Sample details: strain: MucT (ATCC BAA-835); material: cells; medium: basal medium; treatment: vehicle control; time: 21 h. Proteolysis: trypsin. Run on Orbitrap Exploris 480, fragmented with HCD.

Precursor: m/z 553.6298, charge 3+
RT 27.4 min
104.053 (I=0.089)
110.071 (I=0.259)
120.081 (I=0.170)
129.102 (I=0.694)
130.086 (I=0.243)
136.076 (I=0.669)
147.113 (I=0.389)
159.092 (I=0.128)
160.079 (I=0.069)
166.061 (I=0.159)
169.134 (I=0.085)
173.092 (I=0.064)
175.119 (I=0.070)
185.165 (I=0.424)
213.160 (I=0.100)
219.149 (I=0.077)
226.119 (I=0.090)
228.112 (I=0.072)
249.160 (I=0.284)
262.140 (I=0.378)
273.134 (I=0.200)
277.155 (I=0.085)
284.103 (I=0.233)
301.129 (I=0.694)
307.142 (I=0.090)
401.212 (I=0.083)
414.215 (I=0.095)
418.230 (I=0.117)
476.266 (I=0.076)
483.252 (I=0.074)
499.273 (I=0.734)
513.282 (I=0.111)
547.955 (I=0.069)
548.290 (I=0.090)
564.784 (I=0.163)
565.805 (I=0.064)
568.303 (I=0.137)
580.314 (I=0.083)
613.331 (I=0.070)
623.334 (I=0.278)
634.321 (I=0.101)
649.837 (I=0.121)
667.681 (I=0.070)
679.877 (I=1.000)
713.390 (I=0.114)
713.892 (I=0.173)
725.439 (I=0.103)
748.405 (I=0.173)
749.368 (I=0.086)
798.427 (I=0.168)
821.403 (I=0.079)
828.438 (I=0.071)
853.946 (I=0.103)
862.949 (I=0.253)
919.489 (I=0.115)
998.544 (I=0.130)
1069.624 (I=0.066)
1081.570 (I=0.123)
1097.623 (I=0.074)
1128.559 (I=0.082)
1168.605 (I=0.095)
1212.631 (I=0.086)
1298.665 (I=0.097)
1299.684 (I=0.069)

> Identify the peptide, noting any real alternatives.
  YHIVRGALDCLGVDK, probability 99%

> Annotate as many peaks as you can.
679.877: y13++; 499.273: y14+++; 301.129: b2+; 129.102: y1-H2O+; 136.076: imm(Y); 185.165: int IV-CO; 147.113: y1+; 262.140: y2+; 623.334: y12++; 110.071: imm(H); 130.086: y1-NH3+; 273.134: a2+; 748.405: y14++; 564.784: b10++; 649.837: b12++; 418.230: y4+; 513.282: b4+; 634.321: y6+; 213.160: int IV; 1298.665: b12+; 414.215: b3+; 548.290: precursor-NH3+++ M+1; 1128.559: b10+; 547.955: precursor-NH3+++